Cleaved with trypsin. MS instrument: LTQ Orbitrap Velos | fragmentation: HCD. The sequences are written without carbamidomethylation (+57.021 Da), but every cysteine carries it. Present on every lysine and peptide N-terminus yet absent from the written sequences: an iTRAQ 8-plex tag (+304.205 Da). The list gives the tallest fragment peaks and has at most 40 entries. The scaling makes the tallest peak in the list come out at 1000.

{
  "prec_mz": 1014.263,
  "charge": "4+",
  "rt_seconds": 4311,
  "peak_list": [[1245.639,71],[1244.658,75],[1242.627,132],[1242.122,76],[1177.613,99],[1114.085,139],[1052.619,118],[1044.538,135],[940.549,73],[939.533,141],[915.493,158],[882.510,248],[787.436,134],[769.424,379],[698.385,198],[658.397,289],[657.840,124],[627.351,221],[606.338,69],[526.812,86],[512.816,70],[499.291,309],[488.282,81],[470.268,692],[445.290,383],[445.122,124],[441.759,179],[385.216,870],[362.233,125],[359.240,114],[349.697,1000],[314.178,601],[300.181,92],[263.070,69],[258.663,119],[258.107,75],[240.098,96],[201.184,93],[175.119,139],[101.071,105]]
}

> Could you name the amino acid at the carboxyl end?
Arginine [R].

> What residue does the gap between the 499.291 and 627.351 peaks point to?
The spacing of 128.060 matches glutamine (Q), whose residue mass is 128.059.

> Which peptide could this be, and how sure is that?
#1 GHQAALGLM[Oxidation]DEQEQAQLRQEQQSLEQEGLEALR (near certain)

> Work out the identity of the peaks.
175.119,y1
359.240,y3
488.282,y4
658.397,y6
787.436,y7
915.493,y8
1044.538,y9
1244.658,y11
1177.613,y20^2+
1242.122,y21^2+
362.233,b1
499.291,b2
627.351,b3
314.178,b3^2+
698.385,b4
349.697,b4^2+
769.424,b5
385.216,b5^2+
882.510,b6
441.759,b6^2+
939.533,b7
470.268,b7^2+
1052.619,b8
526.812,b8^2+
657.840,b10^2+
240.098,int. EQ-H2O
258.107,int. EQ
263.070,int. M[Oxidation]D
101.071,imm. Q
940.549,b7 isotope
1242.627,y21^2+ isotope

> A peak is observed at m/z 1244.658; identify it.
At m/z 1244.658: y11, corresponding to the last 11 residues (SLEQEGLEALR), charge 1+.